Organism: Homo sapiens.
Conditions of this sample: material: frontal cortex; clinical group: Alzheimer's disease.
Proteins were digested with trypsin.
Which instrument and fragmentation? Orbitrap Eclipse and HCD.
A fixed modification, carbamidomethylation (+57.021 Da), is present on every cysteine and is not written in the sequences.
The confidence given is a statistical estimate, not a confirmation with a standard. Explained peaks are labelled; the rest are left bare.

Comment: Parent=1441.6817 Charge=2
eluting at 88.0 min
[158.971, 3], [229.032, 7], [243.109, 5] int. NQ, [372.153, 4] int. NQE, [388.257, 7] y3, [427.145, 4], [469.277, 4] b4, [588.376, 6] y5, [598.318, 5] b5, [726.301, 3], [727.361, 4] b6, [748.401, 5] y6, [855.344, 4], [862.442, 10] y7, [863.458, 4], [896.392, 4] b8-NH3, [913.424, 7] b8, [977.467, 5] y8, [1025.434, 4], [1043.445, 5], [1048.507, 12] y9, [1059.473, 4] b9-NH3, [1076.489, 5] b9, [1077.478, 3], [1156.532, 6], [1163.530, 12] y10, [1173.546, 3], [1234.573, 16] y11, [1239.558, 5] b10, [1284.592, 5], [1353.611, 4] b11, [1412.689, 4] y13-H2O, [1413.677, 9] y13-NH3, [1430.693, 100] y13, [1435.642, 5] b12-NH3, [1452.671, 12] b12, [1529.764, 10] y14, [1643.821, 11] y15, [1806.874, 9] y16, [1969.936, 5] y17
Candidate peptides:
* LLNQEEGEYYNVPVADADNCSLLQK, 99%
Modified residues: only the fixed ones | Formula: C124H192N32O45S | Calculated mass: 2881.3440 Da | Bonds covered: 16 of 24 | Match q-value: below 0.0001 | Neutral mass: 2881.349 Da | Residues whose order the peaks leave open: L1-Q4, G7-E8, P13-V14, S21-L22, L23-K25